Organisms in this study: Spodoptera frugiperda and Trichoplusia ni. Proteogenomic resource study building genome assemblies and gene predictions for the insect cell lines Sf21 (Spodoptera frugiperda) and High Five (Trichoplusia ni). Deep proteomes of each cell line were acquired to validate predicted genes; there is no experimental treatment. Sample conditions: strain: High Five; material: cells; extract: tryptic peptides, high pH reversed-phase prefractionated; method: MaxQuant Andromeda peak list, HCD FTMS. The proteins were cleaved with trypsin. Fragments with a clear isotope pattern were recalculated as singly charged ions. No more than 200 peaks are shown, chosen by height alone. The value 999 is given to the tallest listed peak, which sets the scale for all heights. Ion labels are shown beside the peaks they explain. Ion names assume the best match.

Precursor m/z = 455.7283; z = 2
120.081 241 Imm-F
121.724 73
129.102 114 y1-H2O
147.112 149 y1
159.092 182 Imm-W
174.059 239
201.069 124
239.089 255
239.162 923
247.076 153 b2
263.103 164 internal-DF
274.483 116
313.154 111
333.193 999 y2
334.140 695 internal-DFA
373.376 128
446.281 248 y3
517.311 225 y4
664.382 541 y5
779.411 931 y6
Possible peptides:
1) MDFALWK (confidence 0.99)
PTMs: none
Elemental formula: C44H63N9O10S
Mass error: +0.2 ppm
Backbone bonds with an ion: 6 of 6
Organism: Trichoplusia ni
Measured neutral mass: 909.442 Da